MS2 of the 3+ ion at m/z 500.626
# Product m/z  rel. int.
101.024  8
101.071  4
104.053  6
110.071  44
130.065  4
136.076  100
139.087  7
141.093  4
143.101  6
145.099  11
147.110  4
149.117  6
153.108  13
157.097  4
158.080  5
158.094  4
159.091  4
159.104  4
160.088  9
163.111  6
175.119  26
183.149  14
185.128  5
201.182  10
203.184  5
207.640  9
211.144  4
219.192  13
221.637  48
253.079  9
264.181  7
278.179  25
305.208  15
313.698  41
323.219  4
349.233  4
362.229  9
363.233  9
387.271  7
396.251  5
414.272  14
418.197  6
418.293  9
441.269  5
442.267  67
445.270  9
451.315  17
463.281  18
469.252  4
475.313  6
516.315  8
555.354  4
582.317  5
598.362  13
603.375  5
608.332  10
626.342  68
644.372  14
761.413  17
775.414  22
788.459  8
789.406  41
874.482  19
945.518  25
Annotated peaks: 442.267 is b1; 221.637 is b1++; 110.071 is Imm-H; 313.698 is b3++; 175.119 is y1; 945.518 is y8; 278.179 is b2++; 775.414 is y6; 874.482 is y7; 414.272 is a1; 644.372 is y5; 363.233 is b4++; 516.315 is y4; 387.271 is y3; 104.053 is Imm-M; 185.128 is int(IA); 158.094 is y1-NH3; 101.071 is Imm-Q; 555.354 is b2
Shortlist:
1. [+304.2054]-HIAVMQELVR	very strong, 99%
Molecular formula: C59[13C]7H114N19[15N]O17S; Matched intensity: 42%; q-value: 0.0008; Protein's organism: Penaeus vannamei; Stretches of unproven order: L8-V9

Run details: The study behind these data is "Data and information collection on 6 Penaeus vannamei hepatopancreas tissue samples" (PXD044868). This sample is of Penaeus vannamei origin. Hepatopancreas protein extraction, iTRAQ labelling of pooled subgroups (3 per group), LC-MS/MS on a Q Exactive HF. Sample details: material: hepatopancreas; treatment: white spot syndrome virus infection; time: 12 h post infection. Cleavage enzyme: trypsin. Acquisition instrument: Q Exactive HF.